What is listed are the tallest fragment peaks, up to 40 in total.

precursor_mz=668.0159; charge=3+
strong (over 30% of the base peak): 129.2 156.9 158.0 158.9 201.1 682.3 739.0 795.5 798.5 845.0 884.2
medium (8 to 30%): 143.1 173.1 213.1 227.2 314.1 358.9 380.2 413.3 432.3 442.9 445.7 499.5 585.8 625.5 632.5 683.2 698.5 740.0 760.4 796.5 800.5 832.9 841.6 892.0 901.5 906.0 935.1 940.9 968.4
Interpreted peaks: {"432.3": "y3", "632.5": "y5", "760.4": "y6", "682.3": "y11^2", "739.0": "y12^2", "795.5": "y13^2", "845.0": "y14^2", "901.5": "y15^2", "201.1": "b2", "314.1": "b3", "413.3": "b4", "129.2": "y1-H2O", "173.1": "a2"}
Proposed sequence: AELVLIDEDDEKSLREK (prob. 0.99)
Chemical formula: C85H144N22O33 | Monoisotopic mass: 2001.0266 Da | Matched intensity: 41% | Backbone bonds with an ion: 8 of 16 | Protein match: Isoform 7 of PALM2-AKAP2 fusion protein (Pakap, O54931-7) | Location: 303-319 | Species: Mus musculus | Measured neutral mass: 2001.026 Da

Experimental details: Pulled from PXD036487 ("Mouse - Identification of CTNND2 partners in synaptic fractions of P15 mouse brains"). Species sampled: Mus musculus. Sample conditions: strain: Swiss; material: brain synaptic membrane fraction; time: postnatal day 15. Cleavage enzyme: trypsin. Peptides were fragmented with HCD and the spectra were recorded on Orbitrap Fusion. Low-resolution MS/MS; allow 0.5 m/z on fragment masses.